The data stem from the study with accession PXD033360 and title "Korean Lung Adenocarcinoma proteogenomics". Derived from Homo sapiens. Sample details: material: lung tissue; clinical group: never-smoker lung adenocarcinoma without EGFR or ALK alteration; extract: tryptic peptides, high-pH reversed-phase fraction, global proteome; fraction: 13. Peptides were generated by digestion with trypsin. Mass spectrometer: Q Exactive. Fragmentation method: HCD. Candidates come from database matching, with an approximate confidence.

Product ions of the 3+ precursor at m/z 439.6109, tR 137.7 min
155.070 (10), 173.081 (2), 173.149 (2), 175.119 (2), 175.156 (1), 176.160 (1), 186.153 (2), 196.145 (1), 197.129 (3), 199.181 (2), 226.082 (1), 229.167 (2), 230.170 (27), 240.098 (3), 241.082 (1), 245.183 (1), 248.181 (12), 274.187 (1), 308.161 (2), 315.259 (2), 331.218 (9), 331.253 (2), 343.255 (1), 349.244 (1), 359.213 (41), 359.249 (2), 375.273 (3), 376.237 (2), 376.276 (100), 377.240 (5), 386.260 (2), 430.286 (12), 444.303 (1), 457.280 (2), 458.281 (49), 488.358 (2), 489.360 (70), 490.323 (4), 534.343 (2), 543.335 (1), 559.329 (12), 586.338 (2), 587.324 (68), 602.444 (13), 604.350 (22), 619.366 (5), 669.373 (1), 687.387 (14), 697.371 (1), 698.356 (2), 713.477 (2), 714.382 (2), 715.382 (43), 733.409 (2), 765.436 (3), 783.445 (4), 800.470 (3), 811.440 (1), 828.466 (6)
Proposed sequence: (+229.16)-EVEQLIK(+229.16) (almost certain)
Modified residues: a TMT 6/10/11-plex tag on the N-terminus and a TMT 6/10/11-plex tag on K7
Monoisotopic mass: 1315.8117 Da
Explained intensity: 80%
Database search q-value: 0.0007
Marked peaks:
155.070 10 none
173.081 2 none
173.149 2 none
175.119 2 none
175.156 1 none
176.160 1 none
186.153 2 none
196.145 1 none
197.129 3 none
199.181 2 none
226.082 1 none
229.167 2 none
230.170 27 intact tag
240.098 3 none
241.082 1 none
245.183 1 y2²⁺
248.181 12 none
274.187 1 none
308.161 2 none
315.259 2 none
331.218 9 a1
331.253 2 none
343.255 1 none
349.244 1 none
359.213 41 b1
359.249 2 y1-NH3
375.273 3 none
376.237 2 none
376.276 100 y1
377.240 5 none
386.260 2 none
430.286 12 a2
444.303 1 none
457.280 2 none
458.281 49 b2
488.358 2 none
489.360 70 y2
490.323 4 none
534.343 2 none
543.335 1 none
559.329 12 a3
586.338 2 none
587.324 68 b3
602.444 13 y3
604.350 22 none
619.366 5 none
669.373 1 none
687.387 14 a4
697.371 1 b4-H2O
698.356 2 b4-NH3
713.477 2 y4-NH3
714.382 2 none
715.382 43 b4
733.409 2 none
765.436 3 none
783.445 4 none
800.470 3 a5
811.440 1 b5-NH3
828.466 6 b5